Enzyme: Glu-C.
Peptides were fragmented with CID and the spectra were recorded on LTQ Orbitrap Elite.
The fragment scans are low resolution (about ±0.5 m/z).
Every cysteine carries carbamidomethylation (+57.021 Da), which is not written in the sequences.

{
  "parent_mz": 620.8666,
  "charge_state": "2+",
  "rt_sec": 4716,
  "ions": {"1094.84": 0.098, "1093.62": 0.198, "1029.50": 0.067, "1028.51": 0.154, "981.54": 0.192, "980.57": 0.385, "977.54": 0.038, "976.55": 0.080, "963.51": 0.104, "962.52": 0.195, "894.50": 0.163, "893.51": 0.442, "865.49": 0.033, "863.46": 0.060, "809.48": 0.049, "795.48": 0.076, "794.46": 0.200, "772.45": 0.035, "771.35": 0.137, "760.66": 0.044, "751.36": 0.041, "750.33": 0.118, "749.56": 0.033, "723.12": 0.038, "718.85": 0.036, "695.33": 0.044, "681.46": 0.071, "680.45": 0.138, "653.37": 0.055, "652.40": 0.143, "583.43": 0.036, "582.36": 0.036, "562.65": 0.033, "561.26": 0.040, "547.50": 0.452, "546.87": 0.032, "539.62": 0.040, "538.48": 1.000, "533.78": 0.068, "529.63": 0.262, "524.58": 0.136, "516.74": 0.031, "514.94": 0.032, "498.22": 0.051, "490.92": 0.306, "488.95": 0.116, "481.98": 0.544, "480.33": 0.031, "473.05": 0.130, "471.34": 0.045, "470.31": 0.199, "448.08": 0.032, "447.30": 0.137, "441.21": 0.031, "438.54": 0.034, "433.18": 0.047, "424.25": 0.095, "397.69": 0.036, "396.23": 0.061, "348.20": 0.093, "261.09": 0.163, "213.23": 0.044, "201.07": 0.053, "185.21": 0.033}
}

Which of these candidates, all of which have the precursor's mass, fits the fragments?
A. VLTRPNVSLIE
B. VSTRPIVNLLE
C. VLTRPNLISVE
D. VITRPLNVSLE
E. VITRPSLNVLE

Candidate D.

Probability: 99%
Fragment matches:
261.09  y2
348.20  y3
447.30  y4
561.26  y5
771.35  y7
1028.51  y9
514.94  y9^2
213.23  b2
470.31  b4
680.45  b6
794.46  b7
893.51  b8
980.57  b9
490.92  b9^2
1093.62  b10
547.50  b10^2
962.52  b9-18
538.48  b10-18^2
185.21  a2
652.40  a6
865.49  a8
471.34  b4 isotope
681.46  b6 isotope
772.45  y7 isotope
795.48  b7 isotope
894.50  b8 isotope
981.54  b9 isotope
1029.50  y9 isotope